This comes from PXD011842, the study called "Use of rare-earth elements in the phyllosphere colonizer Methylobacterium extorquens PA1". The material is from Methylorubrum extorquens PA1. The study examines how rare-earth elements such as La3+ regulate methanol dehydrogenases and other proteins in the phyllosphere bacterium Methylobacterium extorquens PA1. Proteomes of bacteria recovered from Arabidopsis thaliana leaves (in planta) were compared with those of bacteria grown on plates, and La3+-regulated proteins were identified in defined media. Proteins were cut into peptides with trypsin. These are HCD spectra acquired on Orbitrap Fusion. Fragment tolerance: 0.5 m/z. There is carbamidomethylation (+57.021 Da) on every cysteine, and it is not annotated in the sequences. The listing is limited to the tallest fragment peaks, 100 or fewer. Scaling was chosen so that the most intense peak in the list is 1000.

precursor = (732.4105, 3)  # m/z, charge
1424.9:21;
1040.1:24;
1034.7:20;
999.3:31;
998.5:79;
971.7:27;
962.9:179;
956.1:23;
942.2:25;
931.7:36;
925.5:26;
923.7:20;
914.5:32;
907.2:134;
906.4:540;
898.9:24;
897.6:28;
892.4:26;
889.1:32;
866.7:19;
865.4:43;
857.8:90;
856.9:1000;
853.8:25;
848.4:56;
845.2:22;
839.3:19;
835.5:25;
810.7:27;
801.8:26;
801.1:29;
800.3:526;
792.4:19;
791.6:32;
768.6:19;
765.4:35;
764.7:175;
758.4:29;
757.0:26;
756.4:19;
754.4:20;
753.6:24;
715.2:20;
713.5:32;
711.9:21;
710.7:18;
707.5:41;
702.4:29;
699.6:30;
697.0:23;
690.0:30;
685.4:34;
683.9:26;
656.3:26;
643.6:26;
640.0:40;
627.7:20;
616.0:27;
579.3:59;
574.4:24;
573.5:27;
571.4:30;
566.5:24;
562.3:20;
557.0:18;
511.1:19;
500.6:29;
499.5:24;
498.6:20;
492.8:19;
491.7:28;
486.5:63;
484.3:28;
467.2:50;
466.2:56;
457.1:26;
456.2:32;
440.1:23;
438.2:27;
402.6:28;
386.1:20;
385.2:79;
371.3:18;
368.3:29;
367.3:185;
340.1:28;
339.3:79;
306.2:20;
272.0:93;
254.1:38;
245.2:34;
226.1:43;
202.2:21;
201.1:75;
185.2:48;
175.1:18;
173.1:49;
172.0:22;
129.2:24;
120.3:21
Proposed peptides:
- EAALVLANQQADRLETLLAR, 99%
Modified residues: none
Elemental formula: C94H163N29O31
Monoisotopic mass: 2194.2070 Da
Precursor error: +1.2 ppm
Share of listed intensity explained: 55%
Backbone bonds with an ion: 9 of 19
Measured neutral mass: 2194.210 Da
Stretches of unproven order: E1-A2, Q9-D12, R13-L14, E15-R20
Marked peaks:
- 173.1: a2
- 201.1: b2
- 254.1: b3-H2O
- 272.0: b3
- 367.3: b4-H2O
- 368.3: b4-H2O 13C
- 385.2: b4
- 386.1: b4 13C
- 484.3: b5
- 702.4: y6
- 707.5: y12^2
- 764.7: y13^2
- 765.4: b8-NH3
- 800.3: y14^2
- 856.9: y15^2
- 906.4: y16^2
- 962.9: y17^2
- 971.7: y8